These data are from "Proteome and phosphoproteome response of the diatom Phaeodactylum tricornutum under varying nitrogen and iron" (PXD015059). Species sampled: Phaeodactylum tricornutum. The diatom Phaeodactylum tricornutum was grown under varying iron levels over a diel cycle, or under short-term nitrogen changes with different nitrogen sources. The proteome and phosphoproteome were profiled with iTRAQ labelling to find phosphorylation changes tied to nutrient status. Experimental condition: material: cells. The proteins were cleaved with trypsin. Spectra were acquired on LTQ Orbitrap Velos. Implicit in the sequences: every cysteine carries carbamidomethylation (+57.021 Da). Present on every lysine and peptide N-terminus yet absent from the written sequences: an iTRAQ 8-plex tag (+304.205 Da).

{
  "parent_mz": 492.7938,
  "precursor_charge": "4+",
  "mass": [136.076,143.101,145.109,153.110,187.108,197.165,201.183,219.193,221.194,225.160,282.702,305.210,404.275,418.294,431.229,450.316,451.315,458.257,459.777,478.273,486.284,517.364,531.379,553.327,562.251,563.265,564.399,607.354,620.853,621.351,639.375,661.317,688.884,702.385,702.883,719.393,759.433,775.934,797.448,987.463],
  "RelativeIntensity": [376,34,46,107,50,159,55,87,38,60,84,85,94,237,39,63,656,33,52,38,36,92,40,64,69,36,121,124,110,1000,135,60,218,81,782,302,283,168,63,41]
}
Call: ILCARPPEYLK
Estimated confidence: confident
Next best: none found
Mass error: -1.4 ppm
Bonds covered: 7 of 10
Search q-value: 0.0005
Assignments: immonium Y at 136.076; y2^2 at 282.702; cleaved tag at 305.210; b1 at 418.294; y1 at 451.315; b5^2 at 459.777; b2 at 531.379; y2 at 564.399; b8^2 at 621.351; y8^2 at 639.375; b9^2 at 702.883; y9^2 at 719.393; b10^2 at 759.433; y10^2 at 775.934